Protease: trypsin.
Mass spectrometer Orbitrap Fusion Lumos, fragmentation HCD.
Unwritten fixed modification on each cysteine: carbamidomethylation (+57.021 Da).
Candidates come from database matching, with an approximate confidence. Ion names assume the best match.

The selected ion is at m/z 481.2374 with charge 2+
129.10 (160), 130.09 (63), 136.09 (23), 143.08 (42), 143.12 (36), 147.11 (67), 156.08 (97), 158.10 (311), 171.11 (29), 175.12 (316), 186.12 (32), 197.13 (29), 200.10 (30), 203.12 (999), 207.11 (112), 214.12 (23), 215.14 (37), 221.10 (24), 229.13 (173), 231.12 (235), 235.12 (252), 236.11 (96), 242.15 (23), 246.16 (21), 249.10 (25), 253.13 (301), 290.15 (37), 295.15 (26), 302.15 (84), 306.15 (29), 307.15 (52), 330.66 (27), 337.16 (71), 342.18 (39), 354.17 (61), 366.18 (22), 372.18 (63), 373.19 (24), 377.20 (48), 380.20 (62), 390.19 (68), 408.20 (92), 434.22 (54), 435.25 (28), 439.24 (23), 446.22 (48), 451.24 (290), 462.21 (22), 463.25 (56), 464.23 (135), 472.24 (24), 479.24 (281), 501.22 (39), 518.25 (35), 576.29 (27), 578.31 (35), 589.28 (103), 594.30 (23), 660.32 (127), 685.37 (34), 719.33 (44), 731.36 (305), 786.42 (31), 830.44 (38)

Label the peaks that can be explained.
mz,ion
203.12,a2
731.36,y7
253.13,y2
235.12,y2-H2O
231.12,b2
660.32,y6
589.28,y5
156.08,y1
408.20,int AAQH
302.15,b3
337.16,int AQH
390.19,y3
372.18,y3-H2O
434.22,int AQHP
143.08,int AA
501.22,y4-NH3
342.18,int AAAQ
143.12,int VA-CO
518.25,y4
200.10,int AQ
171.11,int VA
330.66,y6++
295.15,y5++
373.19,b4
242.15,int VAA
214.12,int AAA
366.18,y7++

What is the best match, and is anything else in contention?
MVAAAQHPH (prob. 0.99)

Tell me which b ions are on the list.
b2, b3 and b4.